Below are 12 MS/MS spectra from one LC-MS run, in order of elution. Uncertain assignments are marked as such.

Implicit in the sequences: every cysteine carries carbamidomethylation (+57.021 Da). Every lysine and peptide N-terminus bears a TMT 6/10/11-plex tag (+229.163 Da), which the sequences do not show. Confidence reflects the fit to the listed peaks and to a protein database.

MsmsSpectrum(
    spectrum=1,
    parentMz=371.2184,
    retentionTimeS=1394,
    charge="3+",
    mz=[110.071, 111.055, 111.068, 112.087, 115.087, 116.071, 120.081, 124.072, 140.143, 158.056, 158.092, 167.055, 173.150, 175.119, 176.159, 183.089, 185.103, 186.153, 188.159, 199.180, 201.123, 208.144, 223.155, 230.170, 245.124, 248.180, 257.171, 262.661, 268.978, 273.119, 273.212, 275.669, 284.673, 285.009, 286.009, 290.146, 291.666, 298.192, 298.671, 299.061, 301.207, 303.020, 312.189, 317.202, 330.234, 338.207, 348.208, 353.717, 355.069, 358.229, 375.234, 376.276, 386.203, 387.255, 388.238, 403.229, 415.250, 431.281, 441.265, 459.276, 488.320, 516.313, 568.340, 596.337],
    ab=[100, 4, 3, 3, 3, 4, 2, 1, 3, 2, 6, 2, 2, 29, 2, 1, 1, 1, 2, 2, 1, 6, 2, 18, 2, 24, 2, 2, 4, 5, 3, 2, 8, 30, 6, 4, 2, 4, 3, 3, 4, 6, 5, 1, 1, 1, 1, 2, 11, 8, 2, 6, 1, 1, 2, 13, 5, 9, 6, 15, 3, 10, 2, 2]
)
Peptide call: AGTHILDR (confidence 98%)
Monoisotopic mass: 1110.6348 Da | Share of listed intensity explained: 58%
Ions assigned: y1 = 175.12 | y2 = 290.15 | y3 = 403.23 | y4 = 516.31 | b1 = 301.21 | b2 = 358.23 | b3 = 459.28 | b4 = 596.34 | b4(2+) = 298.67 | y1-NH3 = 158.09 | y2-NH3 = 273.12 | y3-NH3 = 386.20 | b3-H2O = 441.27 | a1 = 273.21 | a2 = 330.23 | a3 = 431.28 | a4 = 568.34 | imm. H = 110.07 | imm. R-NH3 = 112.09 | tag ion = 230.17

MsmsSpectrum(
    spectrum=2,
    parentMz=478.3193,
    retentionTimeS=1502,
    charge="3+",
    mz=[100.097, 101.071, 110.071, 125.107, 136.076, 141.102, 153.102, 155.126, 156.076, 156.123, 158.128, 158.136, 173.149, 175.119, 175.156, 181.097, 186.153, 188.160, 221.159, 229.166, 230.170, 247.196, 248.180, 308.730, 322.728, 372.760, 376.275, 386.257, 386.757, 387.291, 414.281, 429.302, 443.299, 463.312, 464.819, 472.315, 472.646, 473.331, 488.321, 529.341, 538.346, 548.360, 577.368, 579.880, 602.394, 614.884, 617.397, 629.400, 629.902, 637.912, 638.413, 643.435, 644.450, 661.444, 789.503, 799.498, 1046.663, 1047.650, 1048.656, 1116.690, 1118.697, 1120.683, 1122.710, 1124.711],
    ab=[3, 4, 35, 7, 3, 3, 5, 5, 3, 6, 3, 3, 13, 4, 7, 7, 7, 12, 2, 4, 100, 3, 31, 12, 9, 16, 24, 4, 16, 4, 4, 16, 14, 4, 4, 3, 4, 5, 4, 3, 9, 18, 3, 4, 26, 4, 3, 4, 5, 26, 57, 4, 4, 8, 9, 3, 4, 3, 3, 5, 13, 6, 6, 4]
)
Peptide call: GKQLTAK (confidence 35%); else another sequence or form (confidence 65%)
Ions assigned: y1 = 376.28 | y3 = 548.36 | y4 = 661.44 | y5 = 789.50 | b2 = 644.45 | b2(2+) = 322.73 | b3(2+) = 386.76 | b4(2+) = 443.30 | b6(2+) = 529.34 | y2-H2O = 429.30 | y4-H2O = 643.44 | prec-H2O(3+) = 472.32 | prec-NH3(3+) = 472.65 | imm. Q = 101.07 | tag ion = 230.17

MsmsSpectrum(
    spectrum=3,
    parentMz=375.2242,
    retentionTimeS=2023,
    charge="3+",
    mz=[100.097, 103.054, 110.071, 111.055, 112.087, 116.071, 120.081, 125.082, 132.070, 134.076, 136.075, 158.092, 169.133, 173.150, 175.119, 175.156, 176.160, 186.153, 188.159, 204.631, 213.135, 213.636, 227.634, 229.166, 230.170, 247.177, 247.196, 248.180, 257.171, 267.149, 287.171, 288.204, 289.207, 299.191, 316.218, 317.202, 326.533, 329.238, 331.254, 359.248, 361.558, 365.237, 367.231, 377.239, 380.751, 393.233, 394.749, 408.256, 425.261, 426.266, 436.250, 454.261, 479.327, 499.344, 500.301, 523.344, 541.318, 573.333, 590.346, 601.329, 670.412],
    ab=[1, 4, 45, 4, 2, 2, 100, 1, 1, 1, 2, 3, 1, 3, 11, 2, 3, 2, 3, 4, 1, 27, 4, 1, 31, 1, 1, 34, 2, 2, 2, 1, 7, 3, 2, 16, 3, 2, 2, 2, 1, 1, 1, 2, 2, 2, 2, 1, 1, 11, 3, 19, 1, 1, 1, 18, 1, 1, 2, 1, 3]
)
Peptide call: unidentified

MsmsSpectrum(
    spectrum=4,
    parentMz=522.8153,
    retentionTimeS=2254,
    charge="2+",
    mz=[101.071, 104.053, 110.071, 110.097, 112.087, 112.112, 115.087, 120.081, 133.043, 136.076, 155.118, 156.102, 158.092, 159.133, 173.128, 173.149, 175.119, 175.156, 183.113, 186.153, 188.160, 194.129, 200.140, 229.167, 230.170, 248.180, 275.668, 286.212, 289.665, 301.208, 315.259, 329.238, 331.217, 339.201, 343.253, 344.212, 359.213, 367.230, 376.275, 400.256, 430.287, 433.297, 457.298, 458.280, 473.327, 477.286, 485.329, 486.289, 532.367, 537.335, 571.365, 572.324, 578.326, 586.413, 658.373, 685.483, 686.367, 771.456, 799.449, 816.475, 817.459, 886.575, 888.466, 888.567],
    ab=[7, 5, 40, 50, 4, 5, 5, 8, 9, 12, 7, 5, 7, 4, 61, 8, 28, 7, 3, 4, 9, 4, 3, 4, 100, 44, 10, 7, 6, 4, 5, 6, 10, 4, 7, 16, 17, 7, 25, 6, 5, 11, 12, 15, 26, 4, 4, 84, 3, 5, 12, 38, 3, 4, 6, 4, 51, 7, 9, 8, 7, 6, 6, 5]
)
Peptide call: none found

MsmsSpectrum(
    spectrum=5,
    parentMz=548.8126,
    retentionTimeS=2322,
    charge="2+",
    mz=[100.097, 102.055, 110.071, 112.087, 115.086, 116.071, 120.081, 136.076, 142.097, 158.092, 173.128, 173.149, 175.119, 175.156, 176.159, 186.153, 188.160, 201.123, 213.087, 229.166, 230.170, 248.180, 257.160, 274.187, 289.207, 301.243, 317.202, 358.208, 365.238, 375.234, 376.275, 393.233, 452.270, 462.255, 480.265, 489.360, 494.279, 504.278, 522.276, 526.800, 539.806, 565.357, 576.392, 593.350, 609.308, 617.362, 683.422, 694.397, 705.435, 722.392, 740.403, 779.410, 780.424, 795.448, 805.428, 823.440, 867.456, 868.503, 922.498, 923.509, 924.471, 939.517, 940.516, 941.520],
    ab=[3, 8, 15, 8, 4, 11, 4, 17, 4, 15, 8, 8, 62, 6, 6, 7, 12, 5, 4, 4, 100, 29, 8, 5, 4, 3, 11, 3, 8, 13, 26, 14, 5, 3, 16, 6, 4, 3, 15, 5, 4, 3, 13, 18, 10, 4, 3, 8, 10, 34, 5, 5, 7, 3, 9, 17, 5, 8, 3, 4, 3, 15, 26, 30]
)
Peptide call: SYLESLR (confidence 65%); else another sequence or form (confidence 35%)
Ions assigned: y1 = 175.12 | y3 = 375.23 | y4 = 504.28 | y5 = 617.36 | y6 = 780.42 | b1 = 317.20 | b2 = 480.27 | b3 = 593.35 | b4 = 722.39 | y1-NH3 = 158.09 | y3-NH3 = 358.21 | b2-H2O = 462.26 | a1 = 289.21 | a2 = 452.27 | a3 = 565.36 | a4 = 694.40 | prec-H2O(2+) = 539.81 | imm. E = 102.06 | imm. R-NH3 = 112.09 | imm. Y = 136.08 | tag ion = 230.17

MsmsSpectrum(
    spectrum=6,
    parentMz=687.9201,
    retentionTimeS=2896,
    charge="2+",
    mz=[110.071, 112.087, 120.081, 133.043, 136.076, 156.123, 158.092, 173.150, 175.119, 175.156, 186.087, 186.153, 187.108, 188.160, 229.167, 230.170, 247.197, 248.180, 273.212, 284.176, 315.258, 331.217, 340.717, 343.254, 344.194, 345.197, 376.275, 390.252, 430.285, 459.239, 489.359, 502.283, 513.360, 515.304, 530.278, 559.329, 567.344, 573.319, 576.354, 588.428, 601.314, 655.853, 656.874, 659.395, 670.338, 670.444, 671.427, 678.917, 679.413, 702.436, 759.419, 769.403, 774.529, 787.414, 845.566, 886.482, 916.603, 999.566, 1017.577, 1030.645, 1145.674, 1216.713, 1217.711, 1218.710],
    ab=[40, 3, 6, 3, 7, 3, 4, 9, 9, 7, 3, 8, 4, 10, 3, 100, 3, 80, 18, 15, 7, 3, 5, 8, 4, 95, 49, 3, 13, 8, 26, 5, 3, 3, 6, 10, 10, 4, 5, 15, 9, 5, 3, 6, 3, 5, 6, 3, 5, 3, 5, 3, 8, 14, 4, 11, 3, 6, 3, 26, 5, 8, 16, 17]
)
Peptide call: unassigned

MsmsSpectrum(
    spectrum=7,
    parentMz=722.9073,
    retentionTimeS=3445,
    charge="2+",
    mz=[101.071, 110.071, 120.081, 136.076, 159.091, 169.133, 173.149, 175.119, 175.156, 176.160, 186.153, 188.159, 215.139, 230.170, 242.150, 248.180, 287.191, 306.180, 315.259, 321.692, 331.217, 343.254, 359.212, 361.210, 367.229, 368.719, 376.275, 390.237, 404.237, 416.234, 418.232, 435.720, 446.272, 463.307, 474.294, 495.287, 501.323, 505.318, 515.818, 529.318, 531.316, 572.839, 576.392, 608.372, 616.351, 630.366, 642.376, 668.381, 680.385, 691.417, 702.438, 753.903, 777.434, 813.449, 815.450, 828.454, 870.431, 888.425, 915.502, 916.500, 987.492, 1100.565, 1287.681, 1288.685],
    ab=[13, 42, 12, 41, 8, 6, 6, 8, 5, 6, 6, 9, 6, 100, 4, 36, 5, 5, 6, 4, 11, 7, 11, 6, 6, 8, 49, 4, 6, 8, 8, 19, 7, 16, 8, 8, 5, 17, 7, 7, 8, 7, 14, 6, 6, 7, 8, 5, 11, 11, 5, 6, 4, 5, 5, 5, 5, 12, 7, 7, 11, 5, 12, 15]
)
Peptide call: EIGTYFEK (confidence 50%); else another sequence or form (confidence 50%)
Ions assigned: y1 = 376.28 | y2 = 505.32 | y4 = 815.45 | y5 = 916.50 | b1 = 359.21 | b3 = 529.32 | b4 = 630.37 | a1 = 331.22 | a3 = 501.32 | imm. F = 120.08 | imm. Y = 136.08 | tag ion = 230.17

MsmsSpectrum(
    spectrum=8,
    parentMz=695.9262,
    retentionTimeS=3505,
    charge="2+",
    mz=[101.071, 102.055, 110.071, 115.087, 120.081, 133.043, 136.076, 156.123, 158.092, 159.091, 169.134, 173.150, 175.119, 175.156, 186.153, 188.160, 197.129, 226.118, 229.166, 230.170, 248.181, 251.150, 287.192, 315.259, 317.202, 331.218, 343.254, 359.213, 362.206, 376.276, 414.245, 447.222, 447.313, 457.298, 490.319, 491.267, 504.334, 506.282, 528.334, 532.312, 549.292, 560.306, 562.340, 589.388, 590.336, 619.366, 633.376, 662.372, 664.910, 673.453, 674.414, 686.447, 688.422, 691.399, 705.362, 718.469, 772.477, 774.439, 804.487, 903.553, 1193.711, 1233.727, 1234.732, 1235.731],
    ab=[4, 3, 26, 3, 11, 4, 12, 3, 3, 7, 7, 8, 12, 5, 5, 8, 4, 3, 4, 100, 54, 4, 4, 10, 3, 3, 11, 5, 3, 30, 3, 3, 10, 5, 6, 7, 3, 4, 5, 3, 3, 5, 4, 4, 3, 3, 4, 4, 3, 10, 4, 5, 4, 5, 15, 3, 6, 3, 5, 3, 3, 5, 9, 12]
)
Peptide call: CGLLTLQK (confidence 85%); else another sequence or form (confidence 15%)
Monoisotopic mass: 1389.8420 Da | Share of listed intensity explained: 30%
Ions assigned: y1 = 376.28 | y2 = 504.33 | y4 = 718.47 | b2 = 447.22 | b3 = 560.31 | b5 = 774.44 | a1 = 362.21 | a3 = 532.31 | imm. Q = 101.07 | imm. C(cam) = 133.04 | tag ion = 230.17

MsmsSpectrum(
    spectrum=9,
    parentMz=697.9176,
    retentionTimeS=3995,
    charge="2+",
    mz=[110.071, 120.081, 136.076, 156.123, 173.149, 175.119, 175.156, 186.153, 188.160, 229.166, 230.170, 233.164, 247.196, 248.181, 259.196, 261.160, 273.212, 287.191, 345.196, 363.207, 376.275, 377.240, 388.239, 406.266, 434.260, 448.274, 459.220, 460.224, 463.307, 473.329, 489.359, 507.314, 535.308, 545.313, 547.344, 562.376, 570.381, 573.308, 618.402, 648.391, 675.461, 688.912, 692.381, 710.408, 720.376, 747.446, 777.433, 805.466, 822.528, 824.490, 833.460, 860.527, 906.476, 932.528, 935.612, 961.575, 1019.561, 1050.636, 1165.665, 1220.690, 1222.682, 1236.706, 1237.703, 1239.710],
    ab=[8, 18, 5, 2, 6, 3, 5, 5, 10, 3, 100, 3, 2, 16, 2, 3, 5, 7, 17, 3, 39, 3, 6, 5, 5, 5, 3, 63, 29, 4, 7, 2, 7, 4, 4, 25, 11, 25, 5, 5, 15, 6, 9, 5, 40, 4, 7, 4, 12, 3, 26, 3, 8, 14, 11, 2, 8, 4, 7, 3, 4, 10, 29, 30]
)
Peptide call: DDLFIVSK (confidence 98%)
Monoisotopic mass: 1393.8223 Da | Share of listed intensity explained: 63%
Ions assigned: y1 = 376.28 | y2 = 463.31 | y3 = 562.38 | y4 = 675.46 | y5 = 822.53 | y6 = 935.61 | y7 = 1050.64 | b1 = 345.20 | b2 = 460.22 | b3 = 573.31 | b4 = 720.38 | b5 = 833.46 | b6 = 932.53 | b7 = 1019.56 | a3 = 545.31 | a4 = 692.38 | a5 = 805.47 | prec-H2O(2+) = 688.91 | int. LF-CO = 233.16 | int. LF = 261.16 | imm. F = 120.08 | tag ion = 230.17

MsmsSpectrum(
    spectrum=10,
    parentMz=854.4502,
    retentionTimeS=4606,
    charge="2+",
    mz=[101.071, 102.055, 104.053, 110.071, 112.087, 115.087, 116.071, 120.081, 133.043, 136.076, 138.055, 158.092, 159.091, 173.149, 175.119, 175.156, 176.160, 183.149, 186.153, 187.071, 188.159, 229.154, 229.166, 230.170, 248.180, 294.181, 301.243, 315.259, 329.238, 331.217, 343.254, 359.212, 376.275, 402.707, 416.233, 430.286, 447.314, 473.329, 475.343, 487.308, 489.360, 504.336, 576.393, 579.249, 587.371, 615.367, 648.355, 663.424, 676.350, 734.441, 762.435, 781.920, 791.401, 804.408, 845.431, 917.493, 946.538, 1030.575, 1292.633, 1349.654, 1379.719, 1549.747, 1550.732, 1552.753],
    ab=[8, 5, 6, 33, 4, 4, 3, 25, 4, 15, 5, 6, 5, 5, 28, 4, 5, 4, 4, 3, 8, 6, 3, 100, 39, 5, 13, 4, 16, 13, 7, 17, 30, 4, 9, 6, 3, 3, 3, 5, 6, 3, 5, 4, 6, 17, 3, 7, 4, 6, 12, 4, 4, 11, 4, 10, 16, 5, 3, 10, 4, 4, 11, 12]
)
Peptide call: EGPYQIIVSMGER (confidence 95%)
Monoisotopic mass: 1706.8864 Da | Share of listed intensity explained: 39%
Ions assigned: y1 = 175.12 | y5 = 579.25 | y7 = 791.40 | b1 = 359.21 | b2 = 416.23 | b4 = 676.35 | b5 = 804.41 | b6 = 917.49 | b7 = 1030.58 | y1-NH3 = 158.09 | a1 = 331.22 | a4 = 648.36 | imm. Q = 101.07 | imm. E = 102.06 | imm. M = 104.05 | imm. R-NH3 = 112.09 | imm. Y = 136.08 | tag ion = 230.17

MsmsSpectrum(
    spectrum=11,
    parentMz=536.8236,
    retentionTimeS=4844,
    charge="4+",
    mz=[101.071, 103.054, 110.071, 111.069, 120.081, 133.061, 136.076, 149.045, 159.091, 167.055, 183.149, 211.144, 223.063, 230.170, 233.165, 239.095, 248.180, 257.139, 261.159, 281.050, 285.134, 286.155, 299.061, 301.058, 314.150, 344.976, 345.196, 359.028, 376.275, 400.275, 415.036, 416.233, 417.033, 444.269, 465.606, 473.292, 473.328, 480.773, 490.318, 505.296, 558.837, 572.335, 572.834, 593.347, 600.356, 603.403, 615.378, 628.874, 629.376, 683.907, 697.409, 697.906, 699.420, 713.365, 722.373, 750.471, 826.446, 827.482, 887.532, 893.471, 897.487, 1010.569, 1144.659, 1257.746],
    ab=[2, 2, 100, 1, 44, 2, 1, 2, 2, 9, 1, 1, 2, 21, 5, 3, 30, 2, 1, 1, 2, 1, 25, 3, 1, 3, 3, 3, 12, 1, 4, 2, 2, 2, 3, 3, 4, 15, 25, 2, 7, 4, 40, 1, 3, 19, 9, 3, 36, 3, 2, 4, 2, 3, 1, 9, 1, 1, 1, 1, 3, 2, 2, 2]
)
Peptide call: no peptide assigned

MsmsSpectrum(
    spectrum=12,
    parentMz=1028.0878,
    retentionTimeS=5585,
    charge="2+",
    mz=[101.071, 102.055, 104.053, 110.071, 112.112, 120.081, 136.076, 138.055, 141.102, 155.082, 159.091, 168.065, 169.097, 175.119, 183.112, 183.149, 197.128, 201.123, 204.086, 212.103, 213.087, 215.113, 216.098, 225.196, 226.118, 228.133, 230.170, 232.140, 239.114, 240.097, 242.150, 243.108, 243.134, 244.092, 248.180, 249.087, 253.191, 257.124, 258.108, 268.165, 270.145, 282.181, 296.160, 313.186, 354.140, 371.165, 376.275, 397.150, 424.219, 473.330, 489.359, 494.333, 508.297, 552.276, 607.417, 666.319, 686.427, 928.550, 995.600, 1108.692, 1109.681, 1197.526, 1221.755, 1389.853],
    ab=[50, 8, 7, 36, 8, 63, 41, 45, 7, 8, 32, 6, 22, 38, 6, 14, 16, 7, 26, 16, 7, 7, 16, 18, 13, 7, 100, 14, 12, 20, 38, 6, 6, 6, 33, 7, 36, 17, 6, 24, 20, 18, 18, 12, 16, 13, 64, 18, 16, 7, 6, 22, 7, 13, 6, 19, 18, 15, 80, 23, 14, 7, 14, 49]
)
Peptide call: unassigned

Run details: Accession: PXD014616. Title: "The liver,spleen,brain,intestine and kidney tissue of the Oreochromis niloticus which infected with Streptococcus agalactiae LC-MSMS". Biological source: Oreochromis niloticus niloticus. The sample: fraction: 10. Digestion of the proteins employed trypsin. Spectra were recorded on Q Exactive using HCD fragmentation.